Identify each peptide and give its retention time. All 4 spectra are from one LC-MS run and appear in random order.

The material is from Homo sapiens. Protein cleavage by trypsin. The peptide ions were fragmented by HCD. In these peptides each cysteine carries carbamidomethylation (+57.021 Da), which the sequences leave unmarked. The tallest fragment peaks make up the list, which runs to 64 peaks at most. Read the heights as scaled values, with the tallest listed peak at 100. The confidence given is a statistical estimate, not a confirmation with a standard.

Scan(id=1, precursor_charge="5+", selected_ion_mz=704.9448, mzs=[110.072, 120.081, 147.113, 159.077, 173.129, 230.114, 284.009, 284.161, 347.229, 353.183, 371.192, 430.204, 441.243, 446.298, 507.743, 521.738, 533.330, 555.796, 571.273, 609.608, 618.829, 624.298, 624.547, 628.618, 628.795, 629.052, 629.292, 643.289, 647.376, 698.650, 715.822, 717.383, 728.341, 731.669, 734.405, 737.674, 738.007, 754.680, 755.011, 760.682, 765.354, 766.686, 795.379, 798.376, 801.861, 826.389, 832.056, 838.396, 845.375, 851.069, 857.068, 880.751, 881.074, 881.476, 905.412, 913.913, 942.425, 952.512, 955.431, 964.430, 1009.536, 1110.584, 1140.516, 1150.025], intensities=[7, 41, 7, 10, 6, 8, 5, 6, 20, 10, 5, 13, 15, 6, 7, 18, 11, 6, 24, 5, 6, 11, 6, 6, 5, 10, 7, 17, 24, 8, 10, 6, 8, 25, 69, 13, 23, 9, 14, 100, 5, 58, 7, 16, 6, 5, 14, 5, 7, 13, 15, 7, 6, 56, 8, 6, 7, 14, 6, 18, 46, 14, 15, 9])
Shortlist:
- SRADYPQSHVSSDTASHTPSVSITGAFSNSVSLK (0.99)
Marked peaks:
  110.072 immonium H
  120.081 immonium F
  147.113 y1
  159.077 internal AS
  230.114 internal TGA
  284.161 internal PSV
  347.229 y3
  371.192 internal PSVS
  430.204 b4
  441.243 y8++
  446.298 y4
  521.738 b9++
  533.330 y5
  555.796 y11++
  571.273 b10++
  609.608 b17+++
  643.289 b18+++
  647.376 y6
  715.822 b13++
  717.383 y7-NH3
  734.405 y7
  737.674 b21+++
  738.007 b21+++ M+1
  766.686 b22+++
  801.861 b15++
  845.375 b16++
  857.068 b25+++
  880.751 b26+++
  881.476 y8
  905.412 b8
  913.913 b17++
  952.512 y9
  955.431 b18-H2O++
  964.430 b18++
  1009.536 y10
  1110.584 y11
  1140.516 b22-H2O++
RT (min): 48.7

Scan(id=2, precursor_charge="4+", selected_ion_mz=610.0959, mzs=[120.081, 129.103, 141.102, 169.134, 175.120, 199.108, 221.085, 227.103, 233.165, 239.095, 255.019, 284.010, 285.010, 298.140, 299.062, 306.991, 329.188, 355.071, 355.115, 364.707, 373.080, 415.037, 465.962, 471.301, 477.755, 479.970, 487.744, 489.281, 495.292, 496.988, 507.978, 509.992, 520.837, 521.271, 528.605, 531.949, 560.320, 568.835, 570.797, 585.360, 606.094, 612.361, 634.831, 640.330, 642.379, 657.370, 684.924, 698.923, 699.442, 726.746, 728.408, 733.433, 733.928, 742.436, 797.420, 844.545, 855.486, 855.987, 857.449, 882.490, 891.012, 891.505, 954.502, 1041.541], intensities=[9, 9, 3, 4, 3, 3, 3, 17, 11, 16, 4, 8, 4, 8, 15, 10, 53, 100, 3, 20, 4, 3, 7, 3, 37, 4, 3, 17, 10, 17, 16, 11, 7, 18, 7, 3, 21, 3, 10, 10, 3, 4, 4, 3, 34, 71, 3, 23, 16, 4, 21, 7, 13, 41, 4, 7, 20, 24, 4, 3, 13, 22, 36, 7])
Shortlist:
- FLKKKQAPVENISPEAPAGKER (0.99)
Marked peaks:
  120.081 immonium F
  175.120 y1
  199.108 internal PE-CO
  227.103 internal PE
  233.165 a2
  298.140 internal PEA
  329.188 y6++
  364.707 y7++
  471.301 b8++
  477.755 y9++
  489.281 y4
  495.292 b13+++
  520.837 b9++
  521.271 y10++
  531.949 y15+++
  560.320 y5
  585.360 b10++
  634.831 y12++
  640.330 internal PVENIS
  642.379 b11++
  657.370 y6
  698.923 b12++
  728.408 y7
  733.433 b13-H2O++
  733.928 b13-NH3++
  742.436 b13++
  797.420 y15++
  844.545 b7
  855.486 b15++
  855.987 b15++ M+1
  857.449 y8
  882.490 b16-NH3++
  891.012 b16++
  954.502 y9
  1041.541 y10
RT (min): 31.4

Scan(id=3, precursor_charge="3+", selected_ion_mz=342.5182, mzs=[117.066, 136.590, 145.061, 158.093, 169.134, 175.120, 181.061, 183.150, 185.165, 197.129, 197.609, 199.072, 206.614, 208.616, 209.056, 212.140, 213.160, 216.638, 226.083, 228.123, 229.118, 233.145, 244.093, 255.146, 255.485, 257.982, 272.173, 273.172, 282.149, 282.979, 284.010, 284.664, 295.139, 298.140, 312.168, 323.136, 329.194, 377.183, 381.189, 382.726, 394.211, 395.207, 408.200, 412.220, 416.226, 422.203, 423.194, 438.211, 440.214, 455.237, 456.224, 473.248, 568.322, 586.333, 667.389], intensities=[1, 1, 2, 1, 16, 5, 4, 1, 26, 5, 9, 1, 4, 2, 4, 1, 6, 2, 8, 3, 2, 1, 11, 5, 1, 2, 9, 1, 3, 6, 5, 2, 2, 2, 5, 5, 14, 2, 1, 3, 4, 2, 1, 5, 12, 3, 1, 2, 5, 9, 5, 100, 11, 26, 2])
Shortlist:
- ENPVLGSGPR (0.99)
Marked peaks:
  117.066 internal GS-CO
  136.590 y2++
  145.061 internal GS
  158.093 y1-NH3
  169.134 internal PV-CO
  175.120 y1
  185.165 internal VL-CO
  197.129 internal PV
  208.616 y4++
  213.160 internal VL
  226.083 b2-H2O
  228.123 y5-H2O++
  244.093 b2
  255.146 y2-NH3
  272.173 y2
  284.664 y6-H2O++
  312.168 y3-NH3
  323.136 b3-H2O
  329.194 y3
  382.726 y8-H2O++
  412.220 a4
  416.226 y4
  422.203 b4-H2O
  440.214 b4
  455.237 y5-H2O
  456.224 y5-NH3
  473.248 y5
  568.322 y6-H2O
  586.333 y6
  667.389 y7-H2O
RT (min): 33.7

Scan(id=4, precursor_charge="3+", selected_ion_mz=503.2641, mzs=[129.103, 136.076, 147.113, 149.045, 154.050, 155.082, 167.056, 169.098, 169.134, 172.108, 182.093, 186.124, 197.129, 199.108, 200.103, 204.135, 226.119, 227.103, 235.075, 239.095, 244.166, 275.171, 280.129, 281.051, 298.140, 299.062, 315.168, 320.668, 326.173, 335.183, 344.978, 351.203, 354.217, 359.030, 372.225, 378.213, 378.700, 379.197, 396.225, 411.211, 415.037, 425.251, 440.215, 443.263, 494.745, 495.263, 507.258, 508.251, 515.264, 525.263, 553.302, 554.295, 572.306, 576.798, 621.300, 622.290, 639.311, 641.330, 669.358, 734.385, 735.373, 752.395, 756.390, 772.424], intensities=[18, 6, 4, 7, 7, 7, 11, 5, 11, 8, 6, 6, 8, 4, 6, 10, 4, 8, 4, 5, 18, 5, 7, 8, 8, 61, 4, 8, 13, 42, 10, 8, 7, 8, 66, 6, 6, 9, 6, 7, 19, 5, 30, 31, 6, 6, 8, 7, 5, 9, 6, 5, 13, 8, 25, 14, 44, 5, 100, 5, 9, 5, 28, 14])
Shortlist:
- QAPVENISPEAPAGK (0.99)
Marked peaks:
  129.103 y1-H2O
  147.113 y1
  169.098 internal AP
  169.134 internal PV-CO
  172.108 a2
  182.093 b2-H2O
  186.124 y2-H2O
  197.129 internal PV
  199.108 internal PE-CO
  200.103 b2
  204.135 y2
  226.119 internal PAG
  227.103 internal PE
  275.171 y3
  280.129 b3-NH3
  298.140 internal PEA
  315.168 internal NIS
  326.173 internal PVE
  335.183 y7++
  354.217 y4-H2O
  372.225 y4
  378.213 b4-H2O
  378.700 y8++
  379.197 b4-NH3
  396.225 b4
  440.215 internal PVEN
  443.263 y5
  507.258 b5-H2O
  525.263 b5
  553.302 internal PVENI
  554.295 y6-H2O
  572.306 y6
  621.300 b6-H2O
  622.290 b6-NH3
  639.311 b6
  669.358 y7
  734.385 b7-H2O
  735.373 b7-NH3
  752.395 b7
  756.390 y8
RT (min): 35.3